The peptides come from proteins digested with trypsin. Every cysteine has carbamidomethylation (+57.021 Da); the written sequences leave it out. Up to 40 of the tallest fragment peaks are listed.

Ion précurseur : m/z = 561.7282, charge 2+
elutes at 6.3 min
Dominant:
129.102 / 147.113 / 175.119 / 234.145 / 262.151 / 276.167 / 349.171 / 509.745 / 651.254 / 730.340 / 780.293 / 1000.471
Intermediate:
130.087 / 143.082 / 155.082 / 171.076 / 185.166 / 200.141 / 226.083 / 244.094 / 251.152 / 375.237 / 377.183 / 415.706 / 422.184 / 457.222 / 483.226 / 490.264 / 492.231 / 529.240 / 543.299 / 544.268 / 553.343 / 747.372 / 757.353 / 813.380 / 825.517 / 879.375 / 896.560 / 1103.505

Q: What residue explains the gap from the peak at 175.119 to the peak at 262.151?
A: It works out to 87.032, which fits serine (S) (residue mass 87.032).

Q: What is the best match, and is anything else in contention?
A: ENVEGGDCSR (99%)

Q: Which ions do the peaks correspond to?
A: 175.12 = y(1), 226.08 = b(2)-H2O, 244.09 = b(2), 262.15 = y(2), 422.18 = y(3), 651.25 = y(6), 780.29 = y(7), 879.38 = y(8)